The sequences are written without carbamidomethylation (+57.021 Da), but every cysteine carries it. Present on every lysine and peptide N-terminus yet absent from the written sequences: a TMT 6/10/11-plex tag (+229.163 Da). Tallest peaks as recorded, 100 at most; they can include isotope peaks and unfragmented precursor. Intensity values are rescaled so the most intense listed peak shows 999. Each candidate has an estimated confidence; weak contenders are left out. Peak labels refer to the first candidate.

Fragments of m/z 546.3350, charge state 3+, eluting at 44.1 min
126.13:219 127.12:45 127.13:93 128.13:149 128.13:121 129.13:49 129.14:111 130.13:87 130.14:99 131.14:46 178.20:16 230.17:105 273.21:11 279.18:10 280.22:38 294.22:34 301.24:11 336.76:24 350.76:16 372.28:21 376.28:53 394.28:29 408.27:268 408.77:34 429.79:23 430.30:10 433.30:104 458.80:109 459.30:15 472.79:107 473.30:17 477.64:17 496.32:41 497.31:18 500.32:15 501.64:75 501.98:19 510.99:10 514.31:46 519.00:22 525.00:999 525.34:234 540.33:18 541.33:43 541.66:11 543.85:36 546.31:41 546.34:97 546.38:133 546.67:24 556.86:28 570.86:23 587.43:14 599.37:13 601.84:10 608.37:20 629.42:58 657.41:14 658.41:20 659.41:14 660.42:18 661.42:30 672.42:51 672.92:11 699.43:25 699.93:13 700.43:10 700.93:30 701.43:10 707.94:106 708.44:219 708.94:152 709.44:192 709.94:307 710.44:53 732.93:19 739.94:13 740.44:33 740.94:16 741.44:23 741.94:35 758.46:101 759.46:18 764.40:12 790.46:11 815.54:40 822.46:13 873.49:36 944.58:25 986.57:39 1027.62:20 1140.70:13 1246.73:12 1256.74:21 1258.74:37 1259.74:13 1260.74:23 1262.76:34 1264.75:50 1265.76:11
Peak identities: 376.28 (y1+ +K) | 433.30 (y2+ +G) | 822.46 (y5+ +EM(+15.99)L) | 587.43 (b1+ +K) | 294.22 (b1++) | 350.76 (b2++ +L) | 815.54 (b3+ +D) | 408.27 (b3++) | 944.58 (b4+ +E) | 472.79 (b4++) | 629.42 (y4-CH4SO+) | 758.46 (y5-CH4SO+) | 873.49 (y6-CH4SO+) | 986.57 (y7-CH4SO+) | 1027.62 (b5-CH4SO+) | 1140.70 (b6-CH4SO+) | 525.00 (precursor-CH4SO+++) | 540.33 (precursor-H2O+++) | 546.34 (precursor+++) | 230.17 (whole tag) | 126.13 (reporter ion) | 127.12 (reporter ion) | 127.13 (reporter ion) | 128.13 (reporter ion) | 128.13 (reporter ion) | 129.13 (reporter ion) | 129.14 (reporter ion) | 130.13 (reporter ion) | 130.14 (reporter ion) | 131.14 (reporter ion) | 408.77 (b3++ iso1) | 473.30 (b4++ iso1) | 525.34 (precursor-CH4SO+++ iso1) | 546.67 (precursor+++ iso1) | 759.46 (y5-CH4SO+ iso1)
First choice: KLDEM(+15.99)LGK
P(correct): 99%
Modifications: oxidation on M5 | Molecular formula: C64[13C]12H132N13[15N]3O20S | Precursor mass error: -0.4 ppm | Intensity explained: 58% | Bonds covered: 6 of 7 | Protein: Small integral membrane protein 12 (Smim12, Q78RX3) | Residues: 57-64 | Protein's organism: Mus musculus | Order not shown by the fragments: M5-L6

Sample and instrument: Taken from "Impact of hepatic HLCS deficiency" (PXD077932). The sample under study is from Mus musculus. Sample conditions: run type: fraction series; material: liver; genotype: Hlcs floxed; time: 24 h fasted; tmt mix: eGFP-injected control and iCre-injected Hlcs liver knockout; fraction: 8. The peptides result from digestion with trypsin. The peptide ions were fragmented by HCD; the mass spectrometer was Orbitrap Fusion Lumos.